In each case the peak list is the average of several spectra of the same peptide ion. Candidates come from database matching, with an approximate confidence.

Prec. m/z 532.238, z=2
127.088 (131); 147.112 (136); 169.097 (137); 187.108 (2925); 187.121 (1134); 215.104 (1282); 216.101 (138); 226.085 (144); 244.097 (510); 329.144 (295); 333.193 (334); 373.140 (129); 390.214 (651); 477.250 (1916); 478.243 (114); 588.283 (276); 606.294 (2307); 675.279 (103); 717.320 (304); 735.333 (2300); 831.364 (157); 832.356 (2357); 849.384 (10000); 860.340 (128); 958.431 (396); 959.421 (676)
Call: DVNEESGWK 99%
PTMs: none | Chemical formula: C45H66N12O18 | Theoretical neutral mass: 1062.4618 Da
Ion assignments:
y1	147.11
a2	187.11
b2	215.10
int(NE-CO)	216.10
int(NE-H2O)	226.09
int(NE)	244.10
b3	329.14
y2	333.19
int(NEE)	373.14
y3	390.21
y4	477.25
y5-H2O	588.28
y5	606.29
y6-H2O	717.32
y6	735.33
y7-H2O	831.36
y7-NH3	832.36
y7	849.38

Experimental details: Organism(s): Zea mays. Fragmentation = CID.